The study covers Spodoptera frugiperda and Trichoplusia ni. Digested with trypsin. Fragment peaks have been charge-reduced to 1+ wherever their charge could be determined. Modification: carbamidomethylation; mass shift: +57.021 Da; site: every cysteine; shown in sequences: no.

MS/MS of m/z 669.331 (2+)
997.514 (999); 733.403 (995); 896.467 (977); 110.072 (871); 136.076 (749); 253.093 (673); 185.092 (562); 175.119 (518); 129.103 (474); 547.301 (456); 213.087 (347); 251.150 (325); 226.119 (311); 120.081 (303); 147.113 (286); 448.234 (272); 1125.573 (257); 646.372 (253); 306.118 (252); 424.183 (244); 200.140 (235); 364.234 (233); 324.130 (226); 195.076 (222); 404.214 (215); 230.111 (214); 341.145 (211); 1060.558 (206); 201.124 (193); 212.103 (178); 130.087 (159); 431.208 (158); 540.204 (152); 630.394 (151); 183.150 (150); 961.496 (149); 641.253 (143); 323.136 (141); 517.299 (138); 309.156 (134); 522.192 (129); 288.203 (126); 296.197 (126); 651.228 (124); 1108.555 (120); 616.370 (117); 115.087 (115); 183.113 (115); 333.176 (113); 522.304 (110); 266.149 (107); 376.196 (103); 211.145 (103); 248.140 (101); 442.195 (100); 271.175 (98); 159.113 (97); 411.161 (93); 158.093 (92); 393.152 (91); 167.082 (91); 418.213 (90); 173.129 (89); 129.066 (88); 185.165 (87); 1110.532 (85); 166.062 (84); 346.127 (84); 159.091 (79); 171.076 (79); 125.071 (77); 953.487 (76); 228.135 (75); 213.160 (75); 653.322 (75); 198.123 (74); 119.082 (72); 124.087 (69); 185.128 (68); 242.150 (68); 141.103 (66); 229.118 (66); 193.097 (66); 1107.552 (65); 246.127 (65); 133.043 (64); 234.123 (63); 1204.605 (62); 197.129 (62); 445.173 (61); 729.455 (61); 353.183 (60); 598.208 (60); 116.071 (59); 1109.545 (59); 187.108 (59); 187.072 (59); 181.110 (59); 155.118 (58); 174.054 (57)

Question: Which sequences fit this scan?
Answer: DPQTYSVVCLR
Reliability: 0.99

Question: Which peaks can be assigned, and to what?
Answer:
imm(C(cam)) 133.043
imm(Y) 136.076
y1-NH3+ 158.093
int(SV-CO) 159.113
y1+ 175.119
a2+ 185.092
int(SV) 187.108
b2-H2O+ 195.076
int(PQ-CO) 198.123
b2+ 213.087
int(PQ) 226.119
y2-NH3+ 271.175
y2+ 288.203
b3-H2O+ 323.136
b3+ 341.145
b4-H2O+ 424.183
y3-NH3+ 431.208
b4+ 442.195
y3+ 448.234
y4+ 547.301
y5+ 646.372
y6+ 733.403
y7+ 896.467
y8+ 997.514
y9-NH3+ 1108.555
y9+ 1125.573
y10-H2O+ 1204.605

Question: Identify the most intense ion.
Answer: m/z 997.514 is assigned as y8+, that is, the last 8 residues (TYSVVCLR), charge 1+.